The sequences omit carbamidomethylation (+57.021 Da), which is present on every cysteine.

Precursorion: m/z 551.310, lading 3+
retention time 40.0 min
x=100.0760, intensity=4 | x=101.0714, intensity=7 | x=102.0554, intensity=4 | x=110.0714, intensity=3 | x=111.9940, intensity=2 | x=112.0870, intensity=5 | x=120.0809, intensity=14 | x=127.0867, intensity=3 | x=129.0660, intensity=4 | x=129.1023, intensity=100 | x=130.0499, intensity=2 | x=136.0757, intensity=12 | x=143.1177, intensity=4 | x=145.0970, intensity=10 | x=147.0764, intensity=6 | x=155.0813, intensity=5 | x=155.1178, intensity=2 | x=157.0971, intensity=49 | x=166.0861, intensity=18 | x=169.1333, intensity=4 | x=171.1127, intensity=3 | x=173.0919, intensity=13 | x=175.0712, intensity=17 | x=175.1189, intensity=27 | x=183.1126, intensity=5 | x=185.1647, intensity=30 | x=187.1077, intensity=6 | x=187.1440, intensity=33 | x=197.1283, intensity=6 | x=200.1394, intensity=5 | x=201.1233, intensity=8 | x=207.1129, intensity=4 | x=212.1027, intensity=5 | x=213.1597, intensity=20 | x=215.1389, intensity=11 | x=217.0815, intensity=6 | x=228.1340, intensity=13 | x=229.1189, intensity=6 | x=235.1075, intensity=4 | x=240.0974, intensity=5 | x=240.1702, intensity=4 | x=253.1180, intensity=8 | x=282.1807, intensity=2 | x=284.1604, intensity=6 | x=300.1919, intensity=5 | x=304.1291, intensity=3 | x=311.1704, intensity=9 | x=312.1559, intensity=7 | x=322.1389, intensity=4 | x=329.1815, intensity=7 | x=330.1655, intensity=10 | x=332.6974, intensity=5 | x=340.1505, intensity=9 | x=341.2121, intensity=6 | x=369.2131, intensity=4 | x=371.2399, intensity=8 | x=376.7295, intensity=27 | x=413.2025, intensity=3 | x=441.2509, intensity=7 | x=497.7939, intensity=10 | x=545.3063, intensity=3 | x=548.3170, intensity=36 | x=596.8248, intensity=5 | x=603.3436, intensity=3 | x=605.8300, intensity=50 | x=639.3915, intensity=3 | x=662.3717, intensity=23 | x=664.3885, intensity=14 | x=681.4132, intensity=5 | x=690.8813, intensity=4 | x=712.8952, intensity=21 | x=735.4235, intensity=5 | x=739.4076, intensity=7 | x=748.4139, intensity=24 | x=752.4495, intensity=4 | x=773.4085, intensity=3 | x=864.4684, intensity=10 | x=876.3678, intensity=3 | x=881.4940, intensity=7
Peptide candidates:
* GVATIDTIEAPGRPVR: 0.99
Modifications: none | Chemical formula: C71H122N22O23 | Monoisotopic mass: 1650.9053 Da | Share of listed intensity explained: 73% | Bond coverage: 11 of 15 | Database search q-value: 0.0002 | Source protein: DNA gyrase subunit A (gyrA, Q31RN3) | Protein positions: 244-259 | Neutral mass: 1650.908 Da | Residues whose order the peaks leave open: G1-V2, P11-R13, P14-V15
Explained peaks:
mz,ion
102.06,Imm-E
112.09,Imm-R-NH3
127.09,int(PG-CO)
129.10,a2+
143.12,int(VA-CO)
145.10,int(AT-CO)
155.08,int(PG)
157.10,b2+
169.13,int(PV-CO)
171.11,int(VA)
173.09,int(AT)
175.12,y1+
187.14,int(TI-CO)
197.13,int(PV)
200.14,a3+
201.12,int(ID-CO)
215.14,int(TI)
217.08,int(DT)
228.13,b3+
229.12,int(ID)
311.17,b4-H2O+
312.16,int(TID-H2O)
329.18,b4+
330.17,int(TID)
332.70,y6-NH3++
341.21,y6++
371.24,y3+
376.73,y7++
441.25,y8++
497.79,y9++
545.31,precursor-H2O+++
548.32,y10++
596.82,y11-H2O++
605.83,y11++
662.37,y12++
664.39,y6-NH3+
681.41,y6+
712.90,y13++
735.42,y7-NH3+
739.41,b15++
748.41,y14++
752.45,y7+
864.47,y8-NH3+
881.49,y8+

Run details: The sample under study is from Synechococcus elongatus PCC 7942 = FACHB-805. Isolated thylakoid membranes digested in-solution with trypsin (Rapigest, ammonium bicarbonate), C18 StageTip desalting; nanoLC-MS/MS on a Q Exactive in data-dependent top-10 mode; label-free quantification in Progenesis QI. Experimental condition: strain: PCC 7942; material: isolated thylakoid membranes; genotype: wild type; medium: BG11; treatment: growth light (40 µmol photons m-2 s-1); time: 14 days. Digestion was done with trypsin. The peptides were measured on Q Exactive.